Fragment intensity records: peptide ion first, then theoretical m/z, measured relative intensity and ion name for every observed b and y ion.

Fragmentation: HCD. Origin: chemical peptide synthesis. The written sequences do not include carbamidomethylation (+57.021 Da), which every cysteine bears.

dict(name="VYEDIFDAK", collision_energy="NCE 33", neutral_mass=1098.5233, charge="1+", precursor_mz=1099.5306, mzs=[147.1128,218.1499,263.1390,333.1768,392.1816,480.2453,507.2086,620.2926,708.3563,837.3989], intensities=[13,59,68,46,16,85,100,18,17,7], label=["y1","y2","b2","y3","b3","y4","b4","b5","y6","y7"])

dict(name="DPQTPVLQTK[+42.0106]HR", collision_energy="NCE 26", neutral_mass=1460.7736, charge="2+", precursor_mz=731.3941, mzs=[175.1190,213.0870,312.1779,341.1456,442.1932,482.2834,510.8011,561.3250,583.3311,625.3542,638.3144,673.8806,711.3896,751.3985,824.4737,879.4570,923.5421,1020.5949,1121.6426,1249.7012], intensities=[3,4,3,7,31,1,21,15,7,9,2,92,9,3,8,1,3,100,16,4], label=["y1","b2","y2","b3","b4","y3","y8++","y9++","y4","y10++","b6","y11++","y5","b7","y6","b8","y7","y8","y9","y10"])

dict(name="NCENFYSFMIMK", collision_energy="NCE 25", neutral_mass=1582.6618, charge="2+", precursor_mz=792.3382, mzs=[147.1128,275.0808,278.1533,391.2374,404.1234,518.1664,522.2778,665.2348,669.3463,735.3167,756.3783,828.2981,915.3301,919.4416,1066.5100,1180.5530,1309.5956], intensities=[22,89,52,24,40,21,25,33,25,25,60,5,3,100,50,74,79], label=["y1","b2","y2","y3","b3","b4","y4","b5","y5","y11++","y6","b6","b7","y7","y8","y9","y10"])

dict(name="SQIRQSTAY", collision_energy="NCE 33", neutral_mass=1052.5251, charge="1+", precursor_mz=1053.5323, mzs=[216.0979,329.1819,485.2831,569.2566,613.3416,700.3737,725.3577,801.4213,838.4418,872.4584], intensities=[100,16,96,9,21,10,21,18,15,47], label=["b2","b3","b4","y5","b5","b6","y6","b7","y7","b8"])

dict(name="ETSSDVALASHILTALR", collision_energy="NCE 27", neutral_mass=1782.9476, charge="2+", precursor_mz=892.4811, mzs=[175.1190,288.2030,359.2401,460.2878,520.1885,547.8376,573.3719,583.3562,619.2570,632.8904,686.4559,690.2941,733.9199,777.4359,803.3781,823.5148,827.9598,910.5469,981.5840,1094.6681,1165.7052,1211.5902,1264.7736,1324.6743,1609.8431], intensities=[22,12,18,20,20,4,22,20,14,20,16,24,16,37,16,33,6,82,100,73,90,18,18,18,6], label=["y1","y2","y3","y4","b5","y10++","y5","y11++","b6","y12++","y6","b7","y14++","y15++","b8","y7","y16++","y8","y9","y10","y11","b12","y12","b13","b16"])

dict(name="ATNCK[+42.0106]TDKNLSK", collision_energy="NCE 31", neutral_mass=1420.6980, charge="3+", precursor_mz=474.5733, mzs=[147.1128,173.0921,234.1448,347.2289,352.7005,403.2243,461.2718,488.2771,568.2924,589.3668,625.3139,675.8377,704.3937,805.4414,975.5469,1135.5776], intensities=[22,27,29,7,2,5,10,14,54,13,100,42,9,22,14,5], label=["y1","b2","y2","y3","y6++","y7++","y4","y8++","y9++","y5","y10++","y11++","y6","y7","y8","y9"])

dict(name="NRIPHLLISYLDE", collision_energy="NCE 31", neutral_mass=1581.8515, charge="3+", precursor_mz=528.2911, mzs=[148.0604,263.0874,309.6772,366.2192,376.1714,384.2354,422.7612,479.3033,522.8193,604.3510,618.3470,660.8929,718.4064,731.4311,844.5152,957.5992,1207.6946], intensities=[71,81,22,78,6,13,100,61,74,16,22,12,29,14,13,7,4], label=["y1","y2","b5++","b6++","y3","b3","b7++","b8++","b9++","b10++","b5","b11++","b12++","b6","b7","b8","b10"])

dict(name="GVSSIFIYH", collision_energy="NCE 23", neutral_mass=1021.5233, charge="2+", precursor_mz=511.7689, mzs=[156.0768,157.0972,244.1292,319.1401,331.1612,346.6920,432.2242,433.7240,444.2453,579.2925,591.3137,692.3766,779.4086,866.4407], intensities=[10,35,12,15,4,5,10,16,5,61,2,21,23,100], label=["y1","b2","b3","y2","b4","y5++","y3","y7++","b5","y4","b6","y5","y6","y7"])

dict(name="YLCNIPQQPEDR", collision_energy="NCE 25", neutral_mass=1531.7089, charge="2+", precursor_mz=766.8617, mzs=[175.1190,277.1547,290.1459,435.2092,437.1853,516.2413,551.2283,628.7880,644.2998,664.3123,772.3584,869.4112,982.4952,1017.4822,1096.5382,1256.5688], intensities=[2,4,2,2,7,17,12,7,4,23,2,100,5,4,7,5], label=["y1","b2","y2","y7++","b3","y4","b4","y10++","y5","b5","y6","y7","y8","b8","y9","y10"])

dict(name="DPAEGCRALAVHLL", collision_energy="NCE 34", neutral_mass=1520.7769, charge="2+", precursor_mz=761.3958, mzs=[132.1019,213.0870,245.1860,284.1241,382.2449,393.6636,413.1667,429.1822,470.1881,481.3133,485.7242,521.2427,552.3504,555.3160,570.7770,639.3064,655.3559,695.8484,703.8823,786.3199,857.3571,970.4411,1041.4781,1052.6034,1109.6248,1140.5466,1238.6674,1277.6056,1309.7045], intensities=[3,9,11,11,36,2,5,7,1,4,12,30,3,2,9,41,1,11,25,2,4,6,35,2,6,100,4,4,2], label=["y1","b2","y2","b3","y3","b7++","b4","b8++","b5","y4","b9++","b10++","y5","y10++","b11++","b12++","y12++","b13++","y13++","b7","b8","b9","b10","y9","y10","b11","y11","b12","y12"])

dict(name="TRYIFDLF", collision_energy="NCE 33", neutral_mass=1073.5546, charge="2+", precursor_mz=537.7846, mzs=[166.0863,258.1561,279.1703,398.7030,421.2194,534.3035,681.3719,796.3988,909.4828], intensities=[32,3,6,1,2,13,7,100,21], label=["y1","b2","y2","b6++","b3","b4","b5","b6","b7"])

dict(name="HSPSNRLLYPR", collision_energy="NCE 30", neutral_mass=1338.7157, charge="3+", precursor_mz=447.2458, mzs=[175.1190,225.0982,272.1717,340.1672,435.2350,453.2512,509.7932,534.7829,548.3191,558.3196,601.8356,661.4032], intensities=[3,30,3,2,4,1,2,2,4,100,67,4], label=["y1","b2","y2","b6++","y3","b8++","y8++","b9++","y4","y9++","y10++","y5"])